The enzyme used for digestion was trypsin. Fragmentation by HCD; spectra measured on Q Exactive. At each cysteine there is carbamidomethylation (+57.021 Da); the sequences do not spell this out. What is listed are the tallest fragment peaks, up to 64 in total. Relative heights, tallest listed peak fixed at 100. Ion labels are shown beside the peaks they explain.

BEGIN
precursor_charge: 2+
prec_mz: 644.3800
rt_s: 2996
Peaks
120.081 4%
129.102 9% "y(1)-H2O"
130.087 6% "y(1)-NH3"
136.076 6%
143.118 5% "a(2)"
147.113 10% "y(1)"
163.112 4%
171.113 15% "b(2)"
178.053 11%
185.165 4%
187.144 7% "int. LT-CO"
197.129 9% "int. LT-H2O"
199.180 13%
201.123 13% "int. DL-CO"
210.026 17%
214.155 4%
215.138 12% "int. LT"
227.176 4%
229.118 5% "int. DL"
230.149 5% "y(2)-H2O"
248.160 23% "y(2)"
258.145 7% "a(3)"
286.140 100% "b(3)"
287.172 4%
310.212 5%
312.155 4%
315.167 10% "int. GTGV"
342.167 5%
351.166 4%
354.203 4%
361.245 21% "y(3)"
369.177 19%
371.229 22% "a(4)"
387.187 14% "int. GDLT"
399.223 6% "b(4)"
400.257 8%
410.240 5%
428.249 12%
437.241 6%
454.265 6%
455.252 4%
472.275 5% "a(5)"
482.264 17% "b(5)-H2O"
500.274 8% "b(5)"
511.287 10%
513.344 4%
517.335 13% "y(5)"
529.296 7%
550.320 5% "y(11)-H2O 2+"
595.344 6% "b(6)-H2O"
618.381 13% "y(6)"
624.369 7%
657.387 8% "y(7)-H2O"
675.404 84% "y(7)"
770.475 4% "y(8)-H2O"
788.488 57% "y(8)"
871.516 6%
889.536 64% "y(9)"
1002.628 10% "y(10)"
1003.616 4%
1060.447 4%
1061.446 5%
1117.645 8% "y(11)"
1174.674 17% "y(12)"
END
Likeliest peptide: LGDLTLGTGVITK, probability 75%; alternatively LGDITLGTGVITK, probability 25%
Precursor neutral mass: 1286.745 Da